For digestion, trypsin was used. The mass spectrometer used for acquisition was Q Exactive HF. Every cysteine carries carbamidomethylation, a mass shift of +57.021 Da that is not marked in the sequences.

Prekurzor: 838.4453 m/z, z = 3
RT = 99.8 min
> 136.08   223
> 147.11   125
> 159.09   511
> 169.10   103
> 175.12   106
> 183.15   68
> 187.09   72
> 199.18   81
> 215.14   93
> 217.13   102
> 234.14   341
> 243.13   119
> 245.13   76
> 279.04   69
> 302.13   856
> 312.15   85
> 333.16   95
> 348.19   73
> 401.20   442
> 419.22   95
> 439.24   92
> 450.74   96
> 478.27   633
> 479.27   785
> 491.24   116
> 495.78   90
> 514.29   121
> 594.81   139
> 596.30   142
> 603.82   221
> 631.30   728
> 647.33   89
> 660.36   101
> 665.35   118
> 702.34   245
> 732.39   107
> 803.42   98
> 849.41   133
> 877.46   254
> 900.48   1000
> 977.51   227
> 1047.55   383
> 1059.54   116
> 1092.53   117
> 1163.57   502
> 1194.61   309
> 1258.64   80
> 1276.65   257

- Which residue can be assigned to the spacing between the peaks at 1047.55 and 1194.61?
  It works out to 147.06, which fits phenylalanine (F) (residue mass 147.07).

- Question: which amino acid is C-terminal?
  Lysine, i.e. K.

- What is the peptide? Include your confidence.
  {"IGCHKPALIESLFFPALQGETGK": "99%"}

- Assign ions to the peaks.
  y1 = 147.11, b8^2 = 439.24, y9^2 = 450.74, y5 = 491.24, b9^2 = 495.78, b11-18^2 = 594.81, b5 = 596.30, b11^2 = 603.82, b12^2 = 660.36, y7 = 732.39, y8 = 803.42, b8 = 877.46, y9 = 900.48, y10 = 1047.55, y11 = 1194.61

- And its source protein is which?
  Tryptophan--tRNA ligase, cytoplasmic (KK1_012399, A0A151TGC9), residues 260 to 282.

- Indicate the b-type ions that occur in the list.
  b5, b8, b9, b11 and b12.

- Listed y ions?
  y1, y5, y7, y8, y9, y10 and y11.

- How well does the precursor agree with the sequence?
  Error -0.3 ppm vs. calculated m/z 838.4455.